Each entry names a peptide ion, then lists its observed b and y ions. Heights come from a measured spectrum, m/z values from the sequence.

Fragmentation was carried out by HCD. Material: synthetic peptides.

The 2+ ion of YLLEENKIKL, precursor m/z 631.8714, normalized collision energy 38
```
132.10[152] [y1]
260.20[556] [y2]
277.15[999] [b2]
373.28[128] [y3]
493.80[82] [y8²⁺]
501.38[117] [y4]
615.42[170] [y5]
744.46[217] [y6]
873.50[450] [y7]
986.59[490] [y8]
```

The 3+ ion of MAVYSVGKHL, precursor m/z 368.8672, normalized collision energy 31
```
132.10[58] [y1]
203.08[178] [b2]
269.16[999] [y2]
277.18[20] [y5²⁺]
302.15[92] [b3]
320.69[25] [y6²⁺]
397.26[48] [y3]
402.22[127] [y7²⁺]
451.76[28] [y8²⁺]
454.28[357] [y4]
553.35[160] [y5]
640.38[460] [y6]
803.44[292] [y7]
```

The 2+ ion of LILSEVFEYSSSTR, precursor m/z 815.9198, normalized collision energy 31
```
175.12[46] [y1]
227.18[782] [b2]
276.17[29] [y2]
340.26[143] [b3]
363.20[55] [y3]
427.29[59] [b4]
450.23[105] [y4]
537.26[228] [y5]
556.33[61] [b5]
655.40[36] [b6]
700.33[375] [y6]
702.84[13] [y12²⁺]
802.47[7] [b7]
829.37[390] [y7]
976.44[999] [y8]
1075.51[500] [y9]
1204.55[245] [y10]
1291.58[595] [y11]
1404.66[487] [y12]
1517.75[7] [y13]
```